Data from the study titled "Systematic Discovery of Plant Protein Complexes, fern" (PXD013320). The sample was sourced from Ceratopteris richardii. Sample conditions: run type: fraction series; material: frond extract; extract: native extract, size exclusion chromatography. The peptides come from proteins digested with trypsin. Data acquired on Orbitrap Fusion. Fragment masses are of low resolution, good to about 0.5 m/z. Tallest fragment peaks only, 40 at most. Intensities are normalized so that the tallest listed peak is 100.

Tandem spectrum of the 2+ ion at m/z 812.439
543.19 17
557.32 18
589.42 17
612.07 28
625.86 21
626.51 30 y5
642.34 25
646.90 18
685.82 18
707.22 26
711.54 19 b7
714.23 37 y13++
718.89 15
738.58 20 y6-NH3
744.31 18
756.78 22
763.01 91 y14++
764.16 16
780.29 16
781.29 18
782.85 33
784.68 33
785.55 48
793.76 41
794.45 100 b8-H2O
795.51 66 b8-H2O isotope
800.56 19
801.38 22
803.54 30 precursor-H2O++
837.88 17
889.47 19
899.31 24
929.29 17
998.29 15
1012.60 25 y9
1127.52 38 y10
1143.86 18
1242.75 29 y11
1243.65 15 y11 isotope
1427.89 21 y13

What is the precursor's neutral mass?
1622.863 Da, obtained as 2 × (m/z − 1.00728).

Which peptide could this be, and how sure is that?
VPGKDDVTGEPLIQR
Confidence in the match: confident

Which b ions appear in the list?
b7.